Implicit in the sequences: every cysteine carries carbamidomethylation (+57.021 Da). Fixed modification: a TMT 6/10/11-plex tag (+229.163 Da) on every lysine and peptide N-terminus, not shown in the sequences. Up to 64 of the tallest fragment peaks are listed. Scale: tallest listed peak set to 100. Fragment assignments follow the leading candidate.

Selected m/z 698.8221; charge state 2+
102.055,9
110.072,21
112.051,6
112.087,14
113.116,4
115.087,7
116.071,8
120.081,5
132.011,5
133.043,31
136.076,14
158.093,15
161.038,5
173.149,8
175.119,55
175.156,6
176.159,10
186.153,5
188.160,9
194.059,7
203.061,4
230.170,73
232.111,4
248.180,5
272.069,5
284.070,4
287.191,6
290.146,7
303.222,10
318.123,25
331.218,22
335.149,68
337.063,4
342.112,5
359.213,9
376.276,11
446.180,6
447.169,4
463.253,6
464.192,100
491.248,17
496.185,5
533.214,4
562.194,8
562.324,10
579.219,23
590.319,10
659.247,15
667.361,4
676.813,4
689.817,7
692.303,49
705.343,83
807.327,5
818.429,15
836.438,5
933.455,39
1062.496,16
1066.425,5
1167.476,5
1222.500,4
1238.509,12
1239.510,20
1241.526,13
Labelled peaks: 464.192 is y3+; 705.343 is b4+; 230.170 is intact tag; 335.149 is y2+; 175.119 is y1+; 692.303 is y5+; 933.455 is b6+; 133.043 is immonium C(cam); 318.123 is y2-NH3+; 579.219 is y4+; 331.218 is b1+; 491.248 is b2+; 1062.496 is b7+; 818.429 is b5+; 158.093 is y1-NH3+; 112.087 is immonium R-NH3; 590.319 is b3+; 303.222 is a1+; 562.324 is a3+; 102.055 is immonium E; 562.194 is y4-NH3+; 689.817 is parent-H2O++; 446.180 is y3-H2O+; 463.253 is a2+; 807.327 is y6+; 1066.425 is y8+; 447.169 is y3-NH3+
Rank 1: TCVDIN(deam)ECR (99%)
Mass error: -2.1 ppm
Share of listed intensity explained: 73%
Cleavages seen: 8 of 8
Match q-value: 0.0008
From protein: Fibulin-1 (FBLN1, A0A8P0P8W2)
Position in protein: 455-463
Taxon: Canis lupus
Neutral mass: 1395.630 Da

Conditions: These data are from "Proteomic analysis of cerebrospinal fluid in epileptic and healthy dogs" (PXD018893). The specimen is from Canis lupus familiaris. Sample details: material: cerebrospinal fluid. Proteolytic enzyme: trypsin. Measured on Q Exactive Plus.